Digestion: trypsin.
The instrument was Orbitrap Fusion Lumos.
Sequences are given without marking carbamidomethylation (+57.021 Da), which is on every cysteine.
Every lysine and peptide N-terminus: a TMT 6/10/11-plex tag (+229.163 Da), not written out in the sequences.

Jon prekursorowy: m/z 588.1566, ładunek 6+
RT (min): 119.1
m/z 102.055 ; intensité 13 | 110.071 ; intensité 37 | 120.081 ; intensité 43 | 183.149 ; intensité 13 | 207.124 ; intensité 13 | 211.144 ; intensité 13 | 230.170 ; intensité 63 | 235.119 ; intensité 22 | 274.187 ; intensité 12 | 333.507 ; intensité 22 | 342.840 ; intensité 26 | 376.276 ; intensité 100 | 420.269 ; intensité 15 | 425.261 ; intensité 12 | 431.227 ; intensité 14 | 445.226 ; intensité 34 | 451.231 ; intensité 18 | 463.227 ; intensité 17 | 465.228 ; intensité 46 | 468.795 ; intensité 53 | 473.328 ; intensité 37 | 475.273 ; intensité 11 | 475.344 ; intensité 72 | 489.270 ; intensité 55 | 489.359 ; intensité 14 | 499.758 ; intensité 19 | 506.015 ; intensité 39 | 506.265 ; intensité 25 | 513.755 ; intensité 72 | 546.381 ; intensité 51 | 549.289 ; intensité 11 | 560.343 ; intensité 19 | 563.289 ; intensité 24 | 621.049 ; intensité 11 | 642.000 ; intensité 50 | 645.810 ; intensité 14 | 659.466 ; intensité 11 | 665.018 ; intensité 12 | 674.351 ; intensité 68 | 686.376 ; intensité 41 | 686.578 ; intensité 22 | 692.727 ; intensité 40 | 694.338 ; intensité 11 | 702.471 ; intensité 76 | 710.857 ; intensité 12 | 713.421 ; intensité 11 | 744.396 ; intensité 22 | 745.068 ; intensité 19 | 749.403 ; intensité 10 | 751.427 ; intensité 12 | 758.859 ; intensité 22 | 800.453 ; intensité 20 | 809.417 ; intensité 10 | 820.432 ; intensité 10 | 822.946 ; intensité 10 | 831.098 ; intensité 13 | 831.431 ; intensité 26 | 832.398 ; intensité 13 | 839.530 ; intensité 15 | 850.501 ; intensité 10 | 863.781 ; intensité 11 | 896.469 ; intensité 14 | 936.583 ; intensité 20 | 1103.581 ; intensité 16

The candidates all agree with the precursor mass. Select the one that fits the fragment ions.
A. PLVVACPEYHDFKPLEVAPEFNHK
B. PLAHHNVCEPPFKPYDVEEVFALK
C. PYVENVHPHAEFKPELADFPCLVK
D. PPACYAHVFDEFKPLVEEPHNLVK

D, that is, PPACYAHVFDEFKPLVEEPHNLVK. Series b and y, matched ions: 1 for A, 4 for B, 3 for C and 18 for D.

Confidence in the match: 0.99
Peak annotations: [(376.276, "y(1)+ +K"), (475.344, "y(2)+ +V"), (702.471, "y(4)+ +NL"), (839.530, "y(5)+ +H"), (420.269, "y(5)++"), (936.583, "y(6)+ +P"), (468.795, "y(6)++"), (621.049, "y(12)+++"), (751.427, "y(15)+++ +DEF"), (800.453, "y(16)+++ +F"), (513.755, "b(7)++"), (563.289, "b(8)++ +V"), (694.338, "b(10)++ +FD"), (758.859, "b(11)++ +E"), (832.398, "b(12)++ +F"), (674.351, "b(13)+++ +K"), (744.396, "b(15)+++ +PL"), (820.432, "b(17)+++ +VE"), (183.149, "internal PL-CO"), (207.124, "internal PH-CO"), (211.144, "internal PL"), (235.119, "internal PH"), (749.403, "internal DEFK"), (102.055, "immonium E"), (110.071, "immonium H"), (120.081, "immonium F"), (230.170, "whole tag")]